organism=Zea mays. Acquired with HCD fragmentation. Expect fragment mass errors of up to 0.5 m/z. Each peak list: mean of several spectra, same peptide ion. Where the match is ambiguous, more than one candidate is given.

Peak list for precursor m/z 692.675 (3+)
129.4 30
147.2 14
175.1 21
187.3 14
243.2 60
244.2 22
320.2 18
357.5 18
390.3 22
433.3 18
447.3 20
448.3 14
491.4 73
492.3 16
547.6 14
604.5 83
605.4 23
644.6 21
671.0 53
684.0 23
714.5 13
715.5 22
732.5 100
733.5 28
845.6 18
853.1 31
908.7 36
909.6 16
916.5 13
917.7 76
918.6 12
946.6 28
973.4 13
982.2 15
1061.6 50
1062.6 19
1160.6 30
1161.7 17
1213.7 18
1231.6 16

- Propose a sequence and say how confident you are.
  LEEGDEDKVDTIQLTTNR
Posterior probability: 99%

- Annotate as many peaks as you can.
  y1 at 175.1, b2 at 243.2, y3 at 390.3, y4 at 491.4, y4 isotope at 492.3, y5 at 604.5, y5 isotope at 605.4, y6-H2O at 714.5, y6-NH3 at 715.5, y6 at 732.5, y6 isotope at 733.5, y7 at 845.6, y15++ at 853.1, y16-H2O++ at 908.7, b8 at 916.5, y16++ at 917.7, y8 at 946.6, y17++ at 982.2, y9 at 1061.6, y9 isotope at 1062.6, y10 at 1160.6, y10 isotope at 1161.7, b11-H2O at 1213.7, b11 at 1231.6

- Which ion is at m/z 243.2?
  m/z 243.2 corresponds to b2, i.e. the first 2 residues (LE), charge 1+.

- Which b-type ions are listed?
  b2, b8 and b11.

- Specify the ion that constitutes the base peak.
  That peak, m/z 732.5, is y6: the last 6 residues (QLTTNR), charge 1+.

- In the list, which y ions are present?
  y1, y3, y4, y5, y6, y7, y8, y9, y10, y15, y16 and y17.